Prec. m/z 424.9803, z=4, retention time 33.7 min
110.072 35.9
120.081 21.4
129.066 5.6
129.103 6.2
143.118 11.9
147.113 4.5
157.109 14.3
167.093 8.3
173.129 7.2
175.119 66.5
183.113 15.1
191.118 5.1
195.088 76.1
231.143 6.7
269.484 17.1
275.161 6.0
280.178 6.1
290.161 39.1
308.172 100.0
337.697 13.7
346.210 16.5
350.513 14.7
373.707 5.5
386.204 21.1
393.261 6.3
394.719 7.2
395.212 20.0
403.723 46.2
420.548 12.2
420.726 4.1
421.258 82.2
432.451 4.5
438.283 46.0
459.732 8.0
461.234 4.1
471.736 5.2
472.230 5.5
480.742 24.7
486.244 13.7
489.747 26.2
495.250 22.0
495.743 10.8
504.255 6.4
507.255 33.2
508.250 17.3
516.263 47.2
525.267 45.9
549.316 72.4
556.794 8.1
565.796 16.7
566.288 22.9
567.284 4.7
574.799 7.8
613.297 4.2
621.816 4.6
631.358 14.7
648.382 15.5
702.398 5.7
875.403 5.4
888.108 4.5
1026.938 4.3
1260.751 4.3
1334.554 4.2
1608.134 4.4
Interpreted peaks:
y1: 175.119
y5++: 346.210
y5+++: 231.143
y6++: 403.723
y6+++: 269.484
y7++: 461.234
y8++: 489.747
y9++: 525.267
y9+++: 350.513
y10++: 574.799
b2: 195.088
b3: 308.172
b4: 421.258
b5: 549.316
b5++: 275.161
b6: 648.382
y1-H2O: 157.109
y5-NH3++: 337.697
y6-H2O++: 394.719
y6-NH3++: 395.212
y8-H2O++: 480.742
y9-H2O++: 516.263
y10-H2O++: 565.796
y10-NH3++: 566.288
b3-H2O: 290.161
b6-NH3: 631.358
b7-NH3: 702.398
a2: 167.093
a3: 280.178
a4: 393.261
p-NH3++++: 420.726
int(AG): 129.066
Imm-H: 110.072
Imm-F: 120.081
Peptide call: HGILQVAGDDRFGRR
Confidence in the match: firm
Calculated mass: 1695.8917 Da
Share of listed intensity explained: 75%
Bonds covered: 10 of 14
Protein: Rho GTPase-activating protein 8 (ARHGAP8, P85298)
Position in protein: 20-34
Protein's organism: Homo sapiens
Neutral mass: 1695.892 Da

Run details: The biological material was derived from Homo sapiens. Enzymatic digestion was performed using trypsin. Precursor fragmentation: HCD.